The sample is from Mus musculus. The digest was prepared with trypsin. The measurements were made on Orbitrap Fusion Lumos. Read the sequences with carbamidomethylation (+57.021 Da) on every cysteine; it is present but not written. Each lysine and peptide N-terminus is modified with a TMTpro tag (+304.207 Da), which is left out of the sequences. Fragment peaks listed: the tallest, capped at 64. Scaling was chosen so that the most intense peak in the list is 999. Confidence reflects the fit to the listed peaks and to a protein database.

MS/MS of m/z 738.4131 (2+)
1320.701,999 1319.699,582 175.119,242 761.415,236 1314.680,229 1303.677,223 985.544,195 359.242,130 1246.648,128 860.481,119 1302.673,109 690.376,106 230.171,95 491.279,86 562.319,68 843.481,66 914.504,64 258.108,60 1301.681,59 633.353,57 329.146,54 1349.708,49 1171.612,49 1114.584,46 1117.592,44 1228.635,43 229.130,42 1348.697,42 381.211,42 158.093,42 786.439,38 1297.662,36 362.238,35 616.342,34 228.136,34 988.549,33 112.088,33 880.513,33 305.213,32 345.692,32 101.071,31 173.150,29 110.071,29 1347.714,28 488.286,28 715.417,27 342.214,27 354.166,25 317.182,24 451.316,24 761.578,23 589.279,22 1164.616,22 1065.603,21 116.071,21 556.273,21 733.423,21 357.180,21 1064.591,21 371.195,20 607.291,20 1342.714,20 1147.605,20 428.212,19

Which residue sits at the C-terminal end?
Arginine, written R.

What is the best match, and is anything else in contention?
GEAAGAVQELAR (firm, 99%)

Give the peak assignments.
175.119 y1; 359.242 y3; 488.286 y4; 616.342 y5; 715.417 y6; 786.439 y7; 843.481 y8; 914.504 y9; 985.544 y10; 1114.584 y11; 362.238 b1; 491.279 b2; 562.319 b3; 633.353 b4; 690.376 b5; 761.415 b6; 860.481 b7; 988.549 b8; 1117.592 b9; 1301.681 b11; 158.093 y1-NH3; 229.130 y2-NH3; 342.214 y3-NH3; 733.423 a6; 228.136 internal-GAV; 329.146 internal-EAAG; 357.180 internal-VQE; 371.195 internal-QEL; 428.212 internal-AVQE; 101.071 imm Q; 112.088 imm R-NH3; 305.213 tag ion